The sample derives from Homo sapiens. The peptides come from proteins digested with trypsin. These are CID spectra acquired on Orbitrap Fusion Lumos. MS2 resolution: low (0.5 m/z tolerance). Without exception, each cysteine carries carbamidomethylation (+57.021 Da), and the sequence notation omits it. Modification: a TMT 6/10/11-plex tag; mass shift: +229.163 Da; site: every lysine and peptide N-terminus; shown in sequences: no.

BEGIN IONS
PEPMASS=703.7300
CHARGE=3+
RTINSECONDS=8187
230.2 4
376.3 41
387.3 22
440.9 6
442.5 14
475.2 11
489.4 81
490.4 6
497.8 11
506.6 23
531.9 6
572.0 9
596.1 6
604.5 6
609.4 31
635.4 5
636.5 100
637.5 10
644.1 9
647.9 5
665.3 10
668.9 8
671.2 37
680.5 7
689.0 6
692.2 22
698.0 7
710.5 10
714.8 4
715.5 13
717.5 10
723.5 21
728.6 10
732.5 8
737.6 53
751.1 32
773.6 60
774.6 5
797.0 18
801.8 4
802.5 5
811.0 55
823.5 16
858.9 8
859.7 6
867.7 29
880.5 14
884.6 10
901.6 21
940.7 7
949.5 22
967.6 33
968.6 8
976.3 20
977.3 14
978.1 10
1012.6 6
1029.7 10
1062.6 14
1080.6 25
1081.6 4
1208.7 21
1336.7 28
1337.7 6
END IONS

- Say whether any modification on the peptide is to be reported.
  No.

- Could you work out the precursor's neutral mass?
  The neutral mass is 2108.168 Da, from (m/z − 1.00728) × 3.

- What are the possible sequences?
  {"YTDTLGSIQQHFLK": "secure"}

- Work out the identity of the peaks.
  376.3 -> y1 | 489.4 -> y2 | 636.5 -> y3 | 773.6 -> y4 | 387.3 -> y4^2 | 901.6 -> y5 | 1029.7 -> y6 | 572.0 -> y7^2 | 644.1 -> y9^2 | 751.1 -> y11^2 | 609.4 -> b3 | 710.5 -> b4 | 823.5 -> b5 | 880.5 -> b6 | 967.6 -> b7 | 1080.6 -> b8 | 1208.7 -> b9 | 1336.7 -> b10 | 668.9 -> b10^2 | 737.6 -> b11^2 | 811.0 -> b12^2 | 867.7 -> b13^2 | 884.6 -> y5-NH3 | 1012.6 -> y6-NH3 | 949.5 -> b7-H2O | 475.2 -> b7-H2O^2 | 1062.6 -> b8-H2O | 531.9 -> b8-H2O^2 | 596.1 -> b9-H2O^2 | 728.6 -> b11-H2O^2 | 698.0 -> precursor-H2O^3 | 490.4 -> y2 isotope | 637.5 -> y3 isotope | 774.6 -> y4 isotope | 968.6 -> b7 isotope | 1081.6 -> b8 isotope | 1337.7 -> b10 isotope

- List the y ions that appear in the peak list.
  y1, y2, y3, y4, y5, y6, y7, y9 and y11.

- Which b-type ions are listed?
  b3, b4, b5, b6, b7, b8, b9, b10, b11, b12 and b13.

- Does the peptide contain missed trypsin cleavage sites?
  Missed sites: 0.